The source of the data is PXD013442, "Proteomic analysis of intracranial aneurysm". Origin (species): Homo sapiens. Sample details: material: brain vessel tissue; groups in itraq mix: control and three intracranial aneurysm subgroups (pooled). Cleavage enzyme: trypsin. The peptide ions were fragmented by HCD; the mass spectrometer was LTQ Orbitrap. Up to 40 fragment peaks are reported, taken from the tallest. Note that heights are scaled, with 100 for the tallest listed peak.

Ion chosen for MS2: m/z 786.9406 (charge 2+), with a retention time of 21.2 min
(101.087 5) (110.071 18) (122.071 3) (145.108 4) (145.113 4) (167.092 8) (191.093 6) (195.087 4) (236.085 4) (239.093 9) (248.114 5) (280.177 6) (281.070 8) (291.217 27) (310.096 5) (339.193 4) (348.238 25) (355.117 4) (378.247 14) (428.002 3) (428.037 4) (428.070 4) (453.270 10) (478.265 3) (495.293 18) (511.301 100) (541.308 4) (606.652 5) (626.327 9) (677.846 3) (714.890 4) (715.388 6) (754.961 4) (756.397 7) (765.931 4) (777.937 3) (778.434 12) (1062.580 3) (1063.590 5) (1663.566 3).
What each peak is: 291.22 [y1 +K[+144.1021]], 348.24 [y2 +G], 511.30 [y3 +Y], 626.33 [y4 +D], 339.19 [b1 +[+144.1021]-H[+57.0215]], 495.29 [b2 +R], 1062.58 [b7], 478.27 [b2-17], 777.94 [precursor-18(2+)], 778.43 [precursor-17(2+)], 453.27 [int. PELI], 110.07 [imm(H)], 145.11 [cleaved tag]
Assignment: [+144.1021]-H[+57.0215]RPELIDYGK[+144.1021] [90%]
Modifications: an iTRAQ 4-plex tag on the N-terminus, carbamidomethylation on H1 and an iTRAQ 4-plex tag on K10; Precursor mass error: +0.2 ppm; Explained intensity: 63%; Backbone bonds with an ion: 6 of 9; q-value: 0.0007; Taxon: Homo sapiens; Residues whose order the peaks leave open: P3-I6